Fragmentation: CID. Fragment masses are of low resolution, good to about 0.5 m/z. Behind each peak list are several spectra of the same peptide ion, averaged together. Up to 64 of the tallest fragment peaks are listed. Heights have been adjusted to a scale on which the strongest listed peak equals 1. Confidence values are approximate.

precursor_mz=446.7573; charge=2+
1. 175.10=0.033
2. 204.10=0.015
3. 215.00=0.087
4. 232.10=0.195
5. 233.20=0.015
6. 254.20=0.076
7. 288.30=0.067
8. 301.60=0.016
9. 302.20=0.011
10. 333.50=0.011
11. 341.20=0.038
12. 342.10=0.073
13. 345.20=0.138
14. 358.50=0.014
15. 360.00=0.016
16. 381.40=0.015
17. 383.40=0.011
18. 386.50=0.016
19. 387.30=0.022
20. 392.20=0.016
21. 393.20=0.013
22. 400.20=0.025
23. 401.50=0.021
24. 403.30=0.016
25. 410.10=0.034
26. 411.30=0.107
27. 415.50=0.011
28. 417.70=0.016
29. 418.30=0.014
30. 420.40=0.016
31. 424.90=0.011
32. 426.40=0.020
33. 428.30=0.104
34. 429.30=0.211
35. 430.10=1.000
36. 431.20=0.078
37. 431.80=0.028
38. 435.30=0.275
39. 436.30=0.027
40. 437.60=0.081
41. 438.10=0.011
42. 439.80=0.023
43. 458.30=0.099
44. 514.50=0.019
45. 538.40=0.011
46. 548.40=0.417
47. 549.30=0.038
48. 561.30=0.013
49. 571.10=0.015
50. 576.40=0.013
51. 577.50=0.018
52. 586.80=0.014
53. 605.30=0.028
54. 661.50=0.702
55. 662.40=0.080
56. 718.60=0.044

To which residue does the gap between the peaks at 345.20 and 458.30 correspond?
Between the peaks lies a gap of 113.10, matching leucine or isoleucine (L/I), for which the residue mass is 113.08.

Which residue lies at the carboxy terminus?
Arginine (R)

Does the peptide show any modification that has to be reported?
Yes - carbamidomethylation on C2.

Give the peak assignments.
661.50,y5
548.40,y4
435.30,y3
232.10,b2
345.20,b3
411.30,y6++
458.30,b4
437.60,precursor-H2O++
662.40,y5 13C
288.30,y2
549.30,y4 13C
175.10,y1
605.30,b5
436.30,y3 13C

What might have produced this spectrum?
AC(+57.02)LLFLR (prob. 0.99)

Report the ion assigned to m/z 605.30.
m/z 605.30 is assigned as b5, that is, the first 5 residues (ACLLF), charge 1+.

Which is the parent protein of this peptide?
U3 small nucleolar RNA-associated protein 20 (utp20, O60055), residues 489 to 495.